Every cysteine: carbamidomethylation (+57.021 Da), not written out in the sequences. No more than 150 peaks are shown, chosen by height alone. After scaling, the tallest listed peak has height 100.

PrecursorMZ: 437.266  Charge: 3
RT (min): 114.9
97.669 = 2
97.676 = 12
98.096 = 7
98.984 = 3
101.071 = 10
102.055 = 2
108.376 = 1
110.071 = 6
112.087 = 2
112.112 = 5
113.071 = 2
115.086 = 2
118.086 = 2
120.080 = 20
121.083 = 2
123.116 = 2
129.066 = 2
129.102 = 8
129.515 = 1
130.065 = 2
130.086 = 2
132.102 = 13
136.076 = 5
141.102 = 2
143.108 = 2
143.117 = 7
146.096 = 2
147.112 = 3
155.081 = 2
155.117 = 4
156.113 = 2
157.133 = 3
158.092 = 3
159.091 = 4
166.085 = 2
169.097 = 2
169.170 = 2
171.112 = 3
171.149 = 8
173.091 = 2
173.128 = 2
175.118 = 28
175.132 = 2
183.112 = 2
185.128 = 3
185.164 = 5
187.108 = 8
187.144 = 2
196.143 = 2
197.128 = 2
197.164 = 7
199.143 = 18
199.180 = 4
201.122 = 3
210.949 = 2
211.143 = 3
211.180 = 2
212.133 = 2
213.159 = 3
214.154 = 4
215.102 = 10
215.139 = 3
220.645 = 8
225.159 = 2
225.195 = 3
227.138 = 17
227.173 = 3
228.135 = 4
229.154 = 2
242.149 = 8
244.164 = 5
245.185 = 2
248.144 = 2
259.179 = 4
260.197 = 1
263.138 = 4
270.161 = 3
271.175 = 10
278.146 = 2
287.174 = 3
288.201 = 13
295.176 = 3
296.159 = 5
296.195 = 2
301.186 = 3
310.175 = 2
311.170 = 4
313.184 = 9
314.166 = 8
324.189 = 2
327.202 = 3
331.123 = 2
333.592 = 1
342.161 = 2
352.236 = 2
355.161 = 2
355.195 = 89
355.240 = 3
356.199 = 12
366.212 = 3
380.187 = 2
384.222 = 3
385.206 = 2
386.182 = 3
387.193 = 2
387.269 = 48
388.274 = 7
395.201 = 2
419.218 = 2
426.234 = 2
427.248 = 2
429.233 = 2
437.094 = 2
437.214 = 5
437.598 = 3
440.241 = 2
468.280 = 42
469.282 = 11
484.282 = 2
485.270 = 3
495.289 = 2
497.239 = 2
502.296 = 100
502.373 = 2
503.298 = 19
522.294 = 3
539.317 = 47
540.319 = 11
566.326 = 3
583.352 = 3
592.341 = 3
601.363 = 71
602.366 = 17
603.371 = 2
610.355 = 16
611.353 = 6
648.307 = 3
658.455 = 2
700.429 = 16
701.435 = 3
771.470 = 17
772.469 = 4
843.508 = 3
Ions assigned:
y1 +R	175.118
y2 +I	288.201
y3 +V	387.269
y4 +D	502.296
y5 +V	601.363
y5^2	301.186
y6 +V	700.429
y7 +A	771.470
b2 +[Delta:H(2)C(2)]-TV	227.138
b3 +Q	355.195
b4 +I	468.280
b5 +A	539.317
b6 +A	610.355
y1-NH3	158.092
y2-NH3	271.175
y4-H2O	484.282
y4-NH3	485.270
y5-H2O	583.352
b5-NH3	522.294
b6-H2O	592.341
a2	199.143
a3	327.202
int(AV-CO)	143.117
int(IA-CO)	157.133
int(AV)	171.112
int(IA)	185.128
int(VI-CO)	185.164
int(VD-CO)	187.108
int(VI)	213.159
int(QI-CO)	214.154
int(VD)	215.102
int(VQ)	228.135
int(QI)	242.149
int(QIA)	313.184
int(QIAA)	384.222
int(AVVD)	385.206
Imm-Q	101.071
Imm-R-NH3	112.087
b3 M+1	356.199
y3 M+1	388.274
b4 M+1	469.282
y4 M+1	503.298
b5 M+1	540.319
y5 M+1	602.366
y5 M+2	603.371
b6 M+1	611.353
y6 M+1	701.435
y7 M+1	772.469
Putative peptide: [Delta:H(2)C(2)]-TVQIAAVVDVIR
Estimated confidence: high, 90%
Modifications: an acetaldehyde adduct on the N-terminus
Backbone bonds with an ion: 10 of 11
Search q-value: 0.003
Source protein: Prolactin-inducible protein (PIP, P12273)
Species: Homo sapiens

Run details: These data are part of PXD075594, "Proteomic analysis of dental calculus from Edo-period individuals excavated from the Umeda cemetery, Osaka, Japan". Species: Homo sapiens. Conditions of this sample: material: dental calculus (archaeological). Peptides were produced with trypsin as the protease. Fragment spectra were generated by HCD and measured on Q Exactive Plus.